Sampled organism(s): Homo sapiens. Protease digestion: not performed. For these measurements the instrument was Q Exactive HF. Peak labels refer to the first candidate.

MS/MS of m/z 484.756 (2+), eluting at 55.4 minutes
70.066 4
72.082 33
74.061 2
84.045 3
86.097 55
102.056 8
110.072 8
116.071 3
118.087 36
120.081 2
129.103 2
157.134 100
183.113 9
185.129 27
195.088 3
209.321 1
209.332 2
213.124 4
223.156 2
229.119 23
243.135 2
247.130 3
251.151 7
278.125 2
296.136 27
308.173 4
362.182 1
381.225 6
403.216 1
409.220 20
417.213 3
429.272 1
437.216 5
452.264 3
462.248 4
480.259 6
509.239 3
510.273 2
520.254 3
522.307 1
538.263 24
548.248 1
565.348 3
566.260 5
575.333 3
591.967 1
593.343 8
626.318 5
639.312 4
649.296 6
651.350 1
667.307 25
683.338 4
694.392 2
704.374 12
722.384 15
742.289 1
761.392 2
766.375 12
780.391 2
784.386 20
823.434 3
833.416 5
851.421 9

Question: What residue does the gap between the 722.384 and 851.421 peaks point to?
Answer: Gap: 129.037 | Match: glutamate (E) | Residue mass: 129.043

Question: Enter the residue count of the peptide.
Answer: Residue count: 9.

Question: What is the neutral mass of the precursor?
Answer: 967.497 Da, calculated as (m/z − 1.00728) × 2.

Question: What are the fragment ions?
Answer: 118.087 = y1, 247.130 = y2, 626.318 = y5, 683.338 = y6, 784.386 = y7, 185.129 = b2, 480.259 = b5, 593.343 = b6, 722.384 = b7, 851.421 = b8, 229.119 = y2-H2O, 766.375 = y7-H2O, 462.248 = b5-H2O, 575.333 = b6-H2O, 704.374 = b7-H2O, 833.416 = b8-H2O, 417.213 = b8-H2O++, 157.134 = a2, 452.264 = a5, 565.348 = a6, 694.392 = a7, 823.434 = a8, 195.088 = int(GH), 223.156 = int(HL-CO), 243.135 = int(LE), 251.151 = int(HL), 278.125 = int(TGH-H2O), 296.136 = int(TGH), 308.173 = int(GHL), 409.220 = int(LTGH), 437.216 = int(GHLE), 509.239 = int(HLEE), 72.082 = imm(V), 74.061 = imm(T), 84.045 = imm(E-H2O), 86.097 = imm(L/I), 102.056 = imm(E), 110.072 = imm(H)

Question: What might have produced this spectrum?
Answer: ALTGHLEEV 99%